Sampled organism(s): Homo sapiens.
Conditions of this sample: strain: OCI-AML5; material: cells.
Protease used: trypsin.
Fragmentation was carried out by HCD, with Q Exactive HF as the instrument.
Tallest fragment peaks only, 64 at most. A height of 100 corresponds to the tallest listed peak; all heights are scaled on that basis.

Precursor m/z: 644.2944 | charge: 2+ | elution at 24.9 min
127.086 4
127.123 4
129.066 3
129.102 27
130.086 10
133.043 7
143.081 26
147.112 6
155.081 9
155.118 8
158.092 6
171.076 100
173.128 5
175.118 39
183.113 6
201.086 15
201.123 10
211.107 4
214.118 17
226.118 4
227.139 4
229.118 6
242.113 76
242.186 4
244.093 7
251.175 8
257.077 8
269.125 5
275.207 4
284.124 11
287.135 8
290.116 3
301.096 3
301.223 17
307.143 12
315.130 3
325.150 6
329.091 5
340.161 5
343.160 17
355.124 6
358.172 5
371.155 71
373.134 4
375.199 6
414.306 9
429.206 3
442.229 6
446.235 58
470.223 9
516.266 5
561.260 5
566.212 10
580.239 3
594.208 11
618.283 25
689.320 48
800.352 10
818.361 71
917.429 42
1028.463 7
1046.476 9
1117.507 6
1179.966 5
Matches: {"(+26.02)-SGAEVEAGDAAER": "90%"}
Modified residues: an acetaldehyde adduct on the N-terminus
Calculated monoisotopic mass: 1286.5739 Da
Mass error: +0.3 ppm
Share of listed intensity explained: 76%
Cleavages seen: 10 of 12
Protein's organism: Homo sapiens
Labelled peaks:
ion	m/z
GA internal	129.066
a2	143.081
y1-NH3	158.092
b2	171.076
y1	175.118
AE internal	201.086
EV-CO internal	201.123
EV-H2O internal	211.107
a3	214.118
EV internal	229.118
b3	242.113
AGD internal	244.093
y2-NH3	287.135
AGDA internal	315.130
a4	343.160
y3-NH3	358.172
b4	371.155
EAGD internal	373.134
y3	375.199
y4-NH3	429.206
a5	442.229
y4	446.235
b5	470.223
y5	561.260
y6	618.283
y7	689.320
y8-H2O	800.352
y8	818.361
y9	917.429
y10-H2O	1028.463
y10	1046.476
y11	1117.507